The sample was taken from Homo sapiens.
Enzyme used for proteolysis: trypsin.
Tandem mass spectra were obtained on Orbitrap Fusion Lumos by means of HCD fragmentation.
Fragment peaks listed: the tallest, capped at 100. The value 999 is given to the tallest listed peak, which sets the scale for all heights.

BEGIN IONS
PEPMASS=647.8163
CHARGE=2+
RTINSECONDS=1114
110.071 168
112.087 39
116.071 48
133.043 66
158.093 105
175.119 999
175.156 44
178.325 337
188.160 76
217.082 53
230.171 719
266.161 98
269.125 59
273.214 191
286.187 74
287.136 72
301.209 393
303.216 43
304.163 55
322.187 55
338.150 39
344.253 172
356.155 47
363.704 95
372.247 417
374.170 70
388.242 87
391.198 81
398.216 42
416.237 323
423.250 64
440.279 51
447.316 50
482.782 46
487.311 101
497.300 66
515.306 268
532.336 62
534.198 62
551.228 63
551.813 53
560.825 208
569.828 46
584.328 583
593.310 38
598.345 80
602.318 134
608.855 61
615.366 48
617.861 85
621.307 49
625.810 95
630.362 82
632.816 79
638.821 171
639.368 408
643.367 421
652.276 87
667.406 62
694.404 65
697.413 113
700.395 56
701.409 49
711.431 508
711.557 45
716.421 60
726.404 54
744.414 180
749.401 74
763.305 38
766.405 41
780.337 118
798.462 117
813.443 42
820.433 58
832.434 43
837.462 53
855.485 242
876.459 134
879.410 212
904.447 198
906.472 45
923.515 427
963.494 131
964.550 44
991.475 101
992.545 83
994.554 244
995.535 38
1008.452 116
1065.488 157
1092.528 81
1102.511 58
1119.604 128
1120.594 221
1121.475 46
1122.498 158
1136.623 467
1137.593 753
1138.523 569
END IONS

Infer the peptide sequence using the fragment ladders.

Precursor record: m/z 647.8163 | charge 2+ | neutral mass 1293.618 Da.

y-ion series, C-terminus onward, starting at 19.018 (water plus a proton):
y1 175.119: +156.101 = R
y2 304.163: +129.044 = E
y3 391.198: +87.035 = S
y4 551.228: +160.030 = C(+57.02)
y5 652.276: +101.048 = T
y6 780.337: +128.061 = Q
y7 879.410: +99.073 = V
y8 1008.452: +129.042 = E
From the final y ion to the full peptide (MH+): 286.17 = G with the terminal +229.16

b series (read from the N-terminus; start 1.007, a proton):
b(n) 416.237: +415.230 = a gap that could be W, or A + D, or E + G, after taking off the terminal +229.16
b(n) 515.306: +99.069 = V
b(n) 643.367: +128.061 = Q
b(n) 744.414: +101.047 = T
b(n) 904.447: +160.033 = C(+57.02)
b(n) 991.475: +87.028 = S
Step from the final b ion to the whole peptide (MH+ - H2O): 285.14 = a gap that could be E + R, or V + W

Peptide match [TMT6plex]-GEVQTC[Carbamidomethyl]SER; calc. mass 1293.619 Da.

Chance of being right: 99%
Peak assignments: immonium R-NH3 = 112.09, immonium C(cam) = 133.04, y1-NH3 = 158.09, y1 = 175.12, intact tag = 230.17, y2-NH3 = 287.14, y2 = 304.16, y3-NH3 = 374.17, a2 = 388.24, y3 = 391.20, b2 = 416.24, a3 = 487.31, b3-H2O = 497.30, b3 = 515.31, y4-NH3 = 534.20, y4 = 551.23, a4 = 615.37, p-H2O^2 = 638.82, b4 = 643.37, y5 = 652.28, a5 = 716.42, b5-H2O = 726.40, b5 = 744.41, y6-NH3 = 763.31, y6 = 780.34, y7 = 879.41, b6 = 904.45, b7 = 991.48, y8 = 1008.45, b8-H2O = 1102.51